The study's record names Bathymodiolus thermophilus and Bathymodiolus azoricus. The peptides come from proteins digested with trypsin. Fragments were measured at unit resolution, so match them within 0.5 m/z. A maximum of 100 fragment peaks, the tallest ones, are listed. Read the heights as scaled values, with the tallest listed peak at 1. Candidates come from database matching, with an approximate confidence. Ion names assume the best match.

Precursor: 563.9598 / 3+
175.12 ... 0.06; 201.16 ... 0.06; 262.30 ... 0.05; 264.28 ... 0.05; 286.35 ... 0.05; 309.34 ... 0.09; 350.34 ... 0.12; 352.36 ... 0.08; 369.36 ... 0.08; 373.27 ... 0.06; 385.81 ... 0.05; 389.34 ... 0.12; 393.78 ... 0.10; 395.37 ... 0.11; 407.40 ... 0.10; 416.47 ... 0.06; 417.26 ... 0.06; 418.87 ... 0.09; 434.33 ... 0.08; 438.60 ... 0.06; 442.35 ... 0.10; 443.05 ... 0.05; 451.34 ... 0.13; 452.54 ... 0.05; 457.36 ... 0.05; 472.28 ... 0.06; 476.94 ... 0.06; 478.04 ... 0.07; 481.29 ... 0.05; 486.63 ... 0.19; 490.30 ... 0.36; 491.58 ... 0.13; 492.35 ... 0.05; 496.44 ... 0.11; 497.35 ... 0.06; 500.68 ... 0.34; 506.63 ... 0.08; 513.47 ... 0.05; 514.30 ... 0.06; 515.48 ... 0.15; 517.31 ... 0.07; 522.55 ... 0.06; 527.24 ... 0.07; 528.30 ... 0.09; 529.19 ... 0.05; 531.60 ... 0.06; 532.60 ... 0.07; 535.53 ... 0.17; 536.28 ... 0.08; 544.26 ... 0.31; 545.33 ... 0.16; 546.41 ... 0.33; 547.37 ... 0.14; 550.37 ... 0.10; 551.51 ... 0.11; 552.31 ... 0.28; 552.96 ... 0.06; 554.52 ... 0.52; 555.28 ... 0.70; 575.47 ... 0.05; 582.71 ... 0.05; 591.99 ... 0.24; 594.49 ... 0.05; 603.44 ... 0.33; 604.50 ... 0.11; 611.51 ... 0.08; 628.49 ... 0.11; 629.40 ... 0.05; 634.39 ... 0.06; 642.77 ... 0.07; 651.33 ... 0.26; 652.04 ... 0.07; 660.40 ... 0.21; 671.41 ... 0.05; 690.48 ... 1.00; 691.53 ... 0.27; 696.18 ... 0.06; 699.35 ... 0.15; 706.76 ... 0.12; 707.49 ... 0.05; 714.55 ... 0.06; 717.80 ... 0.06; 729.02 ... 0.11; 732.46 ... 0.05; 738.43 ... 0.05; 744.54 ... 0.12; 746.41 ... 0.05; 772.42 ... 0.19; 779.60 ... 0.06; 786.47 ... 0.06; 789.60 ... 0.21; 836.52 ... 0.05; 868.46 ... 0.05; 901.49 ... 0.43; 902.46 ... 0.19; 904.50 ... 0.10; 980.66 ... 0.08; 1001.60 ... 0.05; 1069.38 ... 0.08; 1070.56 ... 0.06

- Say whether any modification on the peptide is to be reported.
  No, nothing to report.

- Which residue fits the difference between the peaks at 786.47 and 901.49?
  They sit 115.02 apart, and that matches aspartate (D) (residue mass 115.03).

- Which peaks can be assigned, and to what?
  {"y3 +EIK": 389.34, "y4 +T": 490.30, "y5 +I": 603.44, "y6 +S": 690.48, "y7 +V": 789.60, "y7++": 395.37, "y8 +D": 904.50, "y9++ +S": 496.44, "b5": 514.30, "b6 +N": 628.49, "b7 +A": 699.35, "b8 +S": 786.47, "b8++": 393.78, "b9 +D": 901.49, "b9++": 451.34, "b10++ +V": 500.68, "b11++ +S": 544.26, "b13++ +IT": 651.33, "y14-H2O++": 744.54, "b9-H2O++": 442.35, "b11-H2O++": 535.53, "b12-H2O++": 591.99, "b15++ or y7-NH3": 772.42, "y5 iso1": 604.50, "b6 iso1": 629.40, "y6 iso1": 691.53, "b9 iso1": 902.46}

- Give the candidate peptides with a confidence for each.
  IANQSNASDVSITEIK
Match confidence: 99%
Competing matches: none in contention

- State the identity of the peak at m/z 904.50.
  Ion: y8. m/z: 904.50. Corresponds to the last 8 residues (DVSITEIK), charge 1+.

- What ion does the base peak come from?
  The annotation at m/z 690.48 is y6, which stands for the last 6 residues (SITEIK), charge 1+.